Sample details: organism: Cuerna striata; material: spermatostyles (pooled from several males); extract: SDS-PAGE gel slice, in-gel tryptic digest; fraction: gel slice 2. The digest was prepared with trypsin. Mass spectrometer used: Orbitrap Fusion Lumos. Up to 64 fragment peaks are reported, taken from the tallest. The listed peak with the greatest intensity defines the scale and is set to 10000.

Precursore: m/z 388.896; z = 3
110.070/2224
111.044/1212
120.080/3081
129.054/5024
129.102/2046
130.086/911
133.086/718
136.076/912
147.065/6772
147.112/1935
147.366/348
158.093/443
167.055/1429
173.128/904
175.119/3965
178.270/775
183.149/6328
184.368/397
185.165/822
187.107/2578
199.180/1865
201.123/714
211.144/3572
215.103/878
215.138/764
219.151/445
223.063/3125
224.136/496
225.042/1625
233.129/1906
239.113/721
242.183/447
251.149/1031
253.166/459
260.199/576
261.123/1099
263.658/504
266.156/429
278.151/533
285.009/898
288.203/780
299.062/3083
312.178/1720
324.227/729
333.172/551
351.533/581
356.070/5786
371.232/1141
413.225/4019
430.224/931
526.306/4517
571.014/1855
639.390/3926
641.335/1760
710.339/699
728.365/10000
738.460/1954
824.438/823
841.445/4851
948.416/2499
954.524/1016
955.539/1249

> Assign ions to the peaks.
m/z 175.119: y1
m/z 312.178: y2
m/z 413.225: y3
m/z 526.306: y4
m/z 263.658: y4++
m/z 641.335: y5
m/z 728.365: y6
m/z 841.445: y7
m/z 954.524: y8
m/z 211.144: b2
m/z 324.227: b3
m/z 158.093: y1-NH3
m/z 183.149: a2
m/z 110.070: imm. H

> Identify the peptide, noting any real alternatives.
IPLLSDLTHR
Confidence in the match: 0.99